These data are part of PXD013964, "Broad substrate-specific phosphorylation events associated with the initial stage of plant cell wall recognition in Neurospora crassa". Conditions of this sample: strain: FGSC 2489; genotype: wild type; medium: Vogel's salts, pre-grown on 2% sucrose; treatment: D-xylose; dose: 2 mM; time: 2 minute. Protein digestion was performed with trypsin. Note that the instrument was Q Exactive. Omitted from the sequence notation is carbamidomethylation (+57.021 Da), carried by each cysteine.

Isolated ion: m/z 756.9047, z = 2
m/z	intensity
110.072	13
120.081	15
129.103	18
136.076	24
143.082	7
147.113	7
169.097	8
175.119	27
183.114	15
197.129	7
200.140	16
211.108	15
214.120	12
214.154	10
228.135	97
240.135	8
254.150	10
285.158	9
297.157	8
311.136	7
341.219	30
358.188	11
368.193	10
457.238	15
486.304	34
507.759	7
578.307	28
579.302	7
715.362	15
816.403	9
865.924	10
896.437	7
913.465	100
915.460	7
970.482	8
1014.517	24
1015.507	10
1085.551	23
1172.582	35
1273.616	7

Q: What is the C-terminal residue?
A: Arginine, i.e. R.

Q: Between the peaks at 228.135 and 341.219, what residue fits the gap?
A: The gap amounts to 113.084; the matching residue is leucine or isoleucine (L/I) at residue mass 113.084.

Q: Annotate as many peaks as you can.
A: 110.072 [imm H], 120.081 [imm F], 175.119 [y1], 200.140 [a2], 211.108 [b2-NH3], 228.135 [b2], 341.219 [b3], 457.238 [y8++], 507.759 [y9++], 578.307 [y5], 715.362 [y6], 816.403 [y7], 896.437 [y8-NH3], 913.465 [y8], 1014.517 [y9], 1085.551 [y10], 1172.582 [y11]

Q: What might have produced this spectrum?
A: LNLSATPTHGAQFR
Certainty: 0.90

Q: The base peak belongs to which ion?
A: The signal at m/z 913.465 corresponds to y8, namely the last 8 residues (PTHGAQFR), charge 1+.

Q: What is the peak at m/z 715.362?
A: Peak at m/z 715.362, assigned y6: the last 6 residues (HGAQFR), charge 1+.

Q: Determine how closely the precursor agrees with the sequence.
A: The mass error is +6.9 ppm, as the calculated m/z is 756.8995.

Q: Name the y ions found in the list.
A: y1, y5, y6, y7, y8, y9, y10 and y11.